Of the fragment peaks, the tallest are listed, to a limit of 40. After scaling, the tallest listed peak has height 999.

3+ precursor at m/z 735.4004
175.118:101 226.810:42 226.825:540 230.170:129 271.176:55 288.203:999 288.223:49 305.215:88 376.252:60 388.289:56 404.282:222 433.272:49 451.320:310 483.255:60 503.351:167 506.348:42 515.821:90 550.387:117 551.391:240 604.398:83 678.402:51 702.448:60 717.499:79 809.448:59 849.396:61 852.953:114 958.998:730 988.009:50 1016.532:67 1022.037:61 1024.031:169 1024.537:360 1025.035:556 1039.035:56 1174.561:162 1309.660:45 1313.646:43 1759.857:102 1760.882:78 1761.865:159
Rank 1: [TMTpro]-AGLGVTARPVEMMSPDLR
Probability correct: 99%
Competing matches: n/a
Mods: a TMTpro tag on the N-terminus
Molecular formula: C88[13C]7H163N25[15N]2O28S2
Monoisotopic mass: 2203.1778 Da
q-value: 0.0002
Residues the ladder does not order: L3-V5, T6-R8, P9-E11, P15-D16
Peaks accounted for: y1 = 175.118 | y2 = 288.203 | y7 = 849.396 | y10 = 1174.561 | b1 = 376.252 | b2 = 433.272 | b5 = 702.448 | b8²⁺ = 515.821 | b11²⁺ = 678.402 | b13²⁺ = 809.448 | b14²⁺ = 852.953 | b16²⁺ = 958.998 | y2-NH3 = 271.176 | y4-NH3 = 483.255 | cleaved tag = 305.215

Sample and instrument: Digestion enzyme: trypsin. The mass spectrometer used for acquisition was Orbitrap Fusion Lumos.